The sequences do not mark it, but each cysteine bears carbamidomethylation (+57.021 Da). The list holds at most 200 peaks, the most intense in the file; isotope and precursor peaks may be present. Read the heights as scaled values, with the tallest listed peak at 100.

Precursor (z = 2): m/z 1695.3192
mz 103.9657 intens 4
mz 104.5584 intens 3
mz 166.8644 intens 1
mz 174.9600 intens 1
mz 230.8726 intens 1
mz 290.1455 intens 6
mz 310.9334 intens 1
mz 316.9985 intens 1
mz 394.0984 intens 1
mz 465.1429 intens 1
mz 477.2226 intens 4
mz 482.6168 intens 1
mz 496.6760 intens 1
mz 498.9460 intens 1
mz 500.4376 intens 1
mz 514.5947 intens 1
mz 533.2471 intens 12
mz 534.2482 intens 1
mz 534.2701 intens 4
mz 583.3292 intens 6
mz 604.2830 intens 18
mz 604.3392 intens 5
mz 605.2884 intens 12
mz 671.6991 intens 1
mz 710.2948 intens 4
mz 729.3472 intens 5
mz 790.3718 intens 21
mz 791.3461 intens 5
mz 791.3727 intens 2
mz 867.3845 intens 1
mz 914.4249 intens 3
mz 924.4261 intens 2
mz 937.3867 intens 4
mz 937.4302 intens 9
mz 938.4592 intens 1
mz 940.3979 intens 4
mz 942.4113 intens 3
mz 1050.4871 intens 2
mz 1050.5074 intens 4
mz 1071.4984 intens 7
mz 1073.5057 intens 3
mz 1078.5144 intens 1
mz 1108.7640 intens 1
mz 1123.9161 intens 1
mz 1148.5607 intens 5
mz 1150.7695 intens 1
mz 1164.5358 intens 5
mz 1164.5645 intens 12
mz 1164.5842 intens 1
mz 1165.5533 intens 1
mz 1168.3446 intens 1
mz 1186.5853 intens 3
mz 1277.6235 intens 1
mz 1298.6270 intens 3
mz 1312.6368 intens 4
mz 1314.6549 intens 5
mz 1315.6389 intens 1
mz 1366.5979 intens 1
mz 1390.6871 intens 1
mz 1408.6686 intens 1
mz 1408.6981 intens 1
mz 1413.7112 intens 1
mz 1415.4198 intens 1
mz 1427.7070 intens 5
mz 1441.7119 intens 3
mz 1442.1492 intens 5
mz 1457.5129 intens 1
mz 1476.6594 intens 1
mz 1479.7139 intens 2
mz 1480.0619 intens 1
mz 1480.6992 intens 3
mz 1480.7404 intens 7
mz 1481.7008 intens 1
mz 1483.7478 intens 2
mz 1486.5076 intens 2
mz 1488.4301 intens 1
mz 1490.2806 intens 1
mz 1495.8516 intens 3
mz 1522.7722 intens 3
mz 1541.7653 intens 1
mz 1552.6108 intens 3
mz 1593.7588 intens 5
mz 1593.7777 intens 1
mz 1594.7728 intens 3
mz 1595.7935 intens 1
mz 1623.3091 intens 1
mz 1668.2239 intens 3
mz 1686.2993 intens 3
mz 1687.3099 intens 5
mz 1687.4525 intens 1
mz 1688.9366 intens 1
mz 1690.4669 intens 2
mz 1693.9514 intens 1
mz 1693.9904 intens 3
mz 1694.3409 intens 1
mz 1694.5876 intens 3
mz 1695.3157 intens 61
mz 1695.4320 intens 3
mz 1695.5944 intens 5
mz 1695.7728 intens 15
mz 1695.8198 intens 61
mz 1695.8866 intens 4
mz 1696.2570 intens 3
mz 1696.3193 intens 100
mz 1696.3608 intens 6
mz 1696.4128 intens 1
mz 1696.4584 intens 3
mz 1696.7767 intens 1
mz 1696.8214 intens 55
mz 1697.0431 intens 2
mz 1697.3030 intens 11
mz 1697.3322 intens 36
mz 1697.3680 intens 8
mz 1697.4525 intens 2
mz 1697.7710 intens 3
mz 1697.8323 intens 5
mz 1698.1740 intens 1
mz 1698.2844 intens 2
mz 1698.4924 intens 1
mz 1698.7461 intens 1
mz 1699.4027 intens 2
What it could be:
  ATYATSDFTLLELNNAANPAFNLFWAGWDR, probability 0.90
Formula: C157H221N39O46 | Monoisotopic mass: 3388.6153 Da | Intensity explained: 24% | Protein's organism: Achromobacter lyticus | Observed mass: 3388.624 Da
Annotation:
290.1455 → y2
533.2471 → y4
534.2482 → y4 iso1
604.2830 → y5
605.2884 → y5 iso1
710.2948 → b7
937.4302 → y7
940.3979 → b9-H2O
1050.5074 → y8
1071.4984 → b10
1164.5645 → y9
1408.6981 → b13-H2O
1479.7139 → y12
1593.7588 → y13
1594.7728 → y13 iso1
1686.2993 → parent-H2O++
1695.3157 → parent++

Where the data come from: Sample source (organism): Homo sapiens. Experimental condition: strain: FreeStyle 293-F; material: cells; treatment: vehicle (DMSO); time: 10 min. Protein digestion was performed with trypsin.